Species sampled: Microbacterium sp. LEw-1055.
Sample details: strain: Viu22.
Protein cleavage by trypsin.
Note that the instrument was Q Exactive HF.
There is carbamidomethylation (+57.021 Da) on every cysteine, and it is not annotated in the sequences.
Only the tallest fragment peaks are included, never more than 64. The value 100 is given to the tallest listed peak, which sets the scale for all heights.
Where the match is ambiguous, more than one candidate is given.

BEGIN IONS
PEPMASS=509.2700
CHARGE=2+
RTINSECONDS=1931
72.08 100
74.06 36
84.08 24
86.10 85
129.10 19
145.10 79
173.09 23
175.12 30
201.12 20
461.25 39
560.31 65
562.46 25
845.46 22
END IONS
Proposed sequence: TADGLVATGGR
ID confidence: fairly high
Formula: C41H72N14O16 | Calculated monoisotopic mass: 1016.5251 Da | Mass error: +0.4 ppm | Intensity explained: 80% | Bonds covered: 4 of 10 | Precursor neutral mass: 1016.525 Da | Residues the ladder does not order: T1-A2, D3-L5, A7-G10
Explained peaks: 72.08 imm V, 74.06 a_1, 86.10 imm L/I, 145.10 a_2, 173.09 b_2, 175.12 y_1, 461.25 y_5, 560.31 y_6